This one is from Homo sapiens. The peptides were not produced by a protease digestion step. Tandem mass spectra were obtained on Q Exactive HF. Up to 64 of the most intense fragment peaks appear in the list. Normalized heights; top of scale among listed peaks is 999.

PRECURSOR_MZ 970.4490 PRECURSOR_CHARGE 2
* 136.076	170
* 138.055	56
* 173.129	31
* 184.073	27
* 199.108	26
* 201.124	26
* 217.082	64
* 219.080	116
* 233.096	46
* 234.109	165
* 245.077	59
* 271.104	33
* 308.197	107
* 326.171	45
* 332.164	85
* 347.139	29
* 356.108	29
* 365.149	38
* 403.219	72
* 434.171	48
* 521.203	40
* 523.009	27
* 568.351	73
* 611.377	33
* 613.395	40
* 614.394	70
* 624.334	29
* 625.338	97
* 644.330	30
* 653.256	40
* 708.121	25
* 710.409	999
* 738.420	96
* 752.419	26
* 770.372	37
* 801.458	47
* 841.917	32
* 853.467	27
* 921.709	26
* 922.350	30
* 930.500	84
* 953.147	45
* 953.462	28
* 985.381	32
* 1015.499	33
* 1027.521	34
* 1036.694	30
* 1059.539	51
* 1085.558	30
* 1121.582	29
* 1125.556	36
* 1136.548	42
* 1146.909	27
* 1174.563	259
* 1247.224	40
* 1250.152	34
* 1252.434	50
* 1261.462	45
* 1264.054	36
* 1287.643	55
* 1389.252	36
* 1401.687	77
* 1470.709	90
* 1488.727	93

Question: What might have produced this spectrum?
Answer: AM[Oxidation]IIDKLEEDINSSMTN
P(correct): 99%

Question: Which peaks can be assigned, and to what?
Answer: 217.082 = y2-NH3 | 219.080 = b2 | 234.109 = y2 | 332.164 = b3 | 347.139 = y3-H2O | 365.149 = y3 | 434.171 = y4-H2O | 521.203 = y5-H2O | 644.330 = b11++ | 653.256 = y6 | 801.458 = b7 | 930.500 = b8 | 1059.539 = b9 | 1174.563 = b10 | 1287.643 = b11 | 1401.687 = b12 | 1470.709 = b13-H2O | 1488.727 = b13

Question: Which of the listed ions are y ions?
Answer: y2, y3 and y6.